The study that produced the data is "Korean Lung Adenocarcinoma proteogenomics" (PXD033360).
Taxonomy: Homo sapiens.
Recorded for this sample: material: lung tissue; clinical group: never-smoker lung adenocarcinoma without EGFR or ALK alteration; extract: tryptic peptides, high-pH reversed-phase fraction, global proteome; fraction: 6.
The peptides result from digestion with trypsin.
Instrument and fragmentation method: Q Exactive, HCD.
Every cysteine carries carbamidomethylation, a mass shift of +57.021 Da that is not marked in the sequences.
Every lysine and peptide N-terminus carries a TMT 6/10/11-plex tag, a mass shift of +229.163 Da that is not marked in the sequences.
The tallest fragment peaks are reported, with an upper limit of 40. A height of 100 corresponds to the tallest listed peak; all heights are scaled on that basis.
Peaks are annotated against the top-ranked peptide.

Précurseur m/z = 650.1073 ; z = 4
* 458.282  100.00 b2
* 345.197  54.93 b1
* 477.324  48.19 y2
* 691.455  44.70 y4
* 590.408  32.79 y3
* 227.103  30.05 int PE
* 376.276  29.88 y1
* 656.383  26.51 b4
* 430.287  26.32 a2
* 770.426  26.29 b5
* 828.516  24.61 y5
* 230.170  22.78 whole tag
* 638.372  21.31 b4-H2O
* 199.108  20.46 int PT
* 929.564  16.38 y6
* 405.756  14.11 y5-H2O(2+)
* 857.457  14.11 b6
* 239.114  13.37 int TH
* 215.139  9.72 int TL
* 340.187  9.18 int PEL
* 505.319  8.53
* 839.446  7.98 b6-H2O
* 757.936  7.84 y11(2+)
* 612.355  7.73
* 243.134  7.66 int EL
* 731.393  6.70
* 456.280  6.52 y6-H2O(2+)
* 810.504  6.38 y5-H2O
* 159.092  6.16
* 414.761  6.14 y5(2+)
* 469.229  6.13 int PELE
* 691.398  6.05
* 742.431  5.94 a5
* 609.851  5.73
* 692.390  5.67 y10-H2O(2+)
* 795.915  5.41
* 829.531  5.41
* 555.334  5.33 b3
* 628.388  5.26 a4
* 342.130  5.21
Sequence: DIPTNSPELEETLTHTITK
Estimated confidence: 99%
Molecular formula: C108[13C]8H191N25[15N]2O39 | Calculated monoisotopic mass: 2596.4002 Da | Intensity explained: 92% | Organism: Homo sapiens | Neutral mass: 2596.400 Da | Order taken from the database: P7-E8, L9-L13